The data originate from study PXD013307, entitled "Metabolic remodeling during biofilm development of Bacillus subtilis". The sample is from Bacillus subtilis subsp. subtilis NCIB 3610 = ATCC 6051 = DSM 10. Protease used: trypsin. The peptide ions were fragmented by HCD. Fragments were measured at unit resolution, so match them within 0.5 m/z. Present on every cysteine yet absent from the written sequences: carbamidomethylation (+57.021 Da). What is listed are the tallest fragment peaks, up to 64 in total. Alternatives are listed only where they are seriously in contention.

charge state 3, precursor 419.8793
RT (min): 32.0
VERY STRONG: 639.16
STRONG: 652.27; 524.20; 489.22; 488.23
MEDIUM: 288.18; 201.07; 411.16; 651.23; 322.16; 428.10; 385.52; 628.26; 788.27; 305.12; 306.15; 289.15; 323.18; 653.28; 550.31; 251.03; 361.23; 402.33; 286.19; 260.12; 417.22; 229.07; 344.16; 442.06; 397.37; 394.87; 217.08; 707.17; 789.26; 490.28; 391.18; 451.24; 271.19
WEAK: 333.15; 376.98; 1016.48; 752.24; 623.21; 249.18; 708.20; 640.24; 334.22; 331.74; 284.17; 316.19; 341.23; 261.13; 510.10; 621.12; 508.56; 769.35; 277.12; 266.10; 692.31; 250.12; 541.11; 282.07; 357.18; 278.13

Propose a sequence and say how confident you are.
AGIDLCSISGHK (firm, 99%)

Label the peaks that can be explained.
284.17 = y2, 341.23 = y3, 428.10 = y4, 541.11 = y5, 628.26 = y6, 788.27 = y7, 451.24 = y8++, 1016.48 = y9, 357.18 = b4, 488.23 = b10++, 266.10 = y2-H2O, 411.16 = y4-NH3, 524.20 = y5-NH3, 385.52 = y7-H2O++, 789.26 = y7 M+1

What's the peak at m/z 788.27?
For m/z 788.27, the assignment is y7: the last 7 residues (CSISGHK), charge 1+.

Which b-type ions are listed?
b4 and b10.